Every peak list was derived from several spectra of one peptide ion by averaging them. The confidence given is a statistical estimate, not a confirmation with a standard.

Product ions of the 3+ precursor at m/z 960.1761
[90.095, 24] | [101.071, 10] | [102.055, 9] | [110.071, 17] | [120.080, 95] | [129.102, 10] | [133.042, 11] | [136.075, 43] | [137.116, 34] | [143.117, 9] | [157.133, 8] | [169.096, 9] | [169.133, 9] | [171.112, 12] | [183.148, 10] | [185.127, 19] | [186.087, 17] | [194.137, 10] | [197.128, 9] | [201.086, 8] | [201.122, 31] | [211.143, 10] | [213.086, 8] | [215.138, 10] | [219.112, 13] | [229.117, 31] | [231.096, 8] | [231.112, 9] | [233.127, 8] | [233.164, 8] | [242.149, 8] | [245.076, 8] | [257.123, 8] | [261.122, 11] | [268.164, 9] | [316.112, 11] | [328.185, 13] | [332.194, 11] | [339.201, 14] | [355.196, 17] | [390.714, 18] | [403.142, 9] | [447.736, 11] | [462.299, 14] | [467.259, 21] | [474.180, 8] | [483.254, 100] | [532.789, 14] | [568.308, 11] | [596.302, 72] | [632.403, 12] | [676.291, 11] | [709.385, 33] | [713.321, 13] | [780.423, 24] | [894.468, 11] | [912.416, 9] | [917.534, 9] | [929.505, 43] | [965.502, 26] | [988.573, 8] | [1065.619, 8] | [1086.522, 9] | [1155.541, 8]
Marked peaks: 120.08 = imm(F), 136.08 = imm(Y), 929.51 = y8, 229.12 = b2, 201.12 = a2, 185.13 = y1, 110.07 = imm(H), 328.19 = b3, 102.06 = imm(E), 1065.62 = y9
Peptide: DLVVDMTHFIESLEAIK[+8.0142]PYIIGNSR[+10.0083]
Estimated confidence: about even

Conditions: The analysed material came from Escherichia coli. The data were collected using HCD fragmentation.